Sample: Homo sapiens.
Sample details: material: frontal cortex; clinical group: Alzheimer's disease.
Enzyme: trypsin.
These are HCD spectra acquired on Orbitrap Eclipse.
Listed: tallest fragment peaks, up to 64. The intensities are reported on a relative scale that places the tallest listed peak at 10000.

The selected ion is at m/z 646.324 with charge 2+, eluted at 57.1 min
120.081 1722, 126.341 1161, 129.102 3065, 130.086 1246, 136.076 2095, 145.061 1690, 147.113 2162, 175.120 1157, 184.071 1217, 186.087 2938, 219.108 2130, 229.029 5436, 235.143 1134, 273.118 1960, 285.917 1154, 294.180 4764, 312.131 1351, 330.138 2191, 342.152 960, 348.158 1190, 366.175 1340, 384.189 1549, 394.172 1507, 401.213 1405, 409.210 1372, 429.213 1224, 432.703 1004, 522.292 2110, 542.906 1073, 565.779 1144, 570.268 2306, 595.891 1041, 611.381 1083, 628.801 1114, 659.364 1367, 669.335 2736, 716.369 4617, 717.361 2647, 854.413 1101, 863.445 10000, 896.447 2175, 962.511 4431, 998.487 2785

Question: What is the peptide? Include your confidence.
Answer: GSGQVFGHLDFK (firm)

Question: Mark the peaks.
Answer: y(7) 863.445, y(2) 294.180, y(6) 716.369, y(8) 962.511, y(1)-H2O 129.102, internal GQ 186.087, b(10) 998.487, b(4) 330.138, y(1) 147.113, y(4) 522.292, internal SGQ 273.118, immonium F 120.081, b(2) 145.061, a(5) 401.213, y(3) 409.210, y(5) 659.364, b(4)-H2O 312.131, internal HLD 366.175, y(1)-NH3 130.086, b(5) 429.213, b(3)-H2O 184.071, y(10)-NH3++ 565.779

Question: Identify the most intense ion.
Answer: m/z 863.445, ion y(7), the last 7 residues (FGHLDFK), charge 1+.

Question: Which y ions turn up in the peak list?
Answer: y1, y2, y3, y4, y5, y6, y7 and y8.

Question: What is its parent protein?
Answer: Ras-specific guanine nucleotide-releasing factor 2 (RASGRF2, O14827), residues 542 to 553.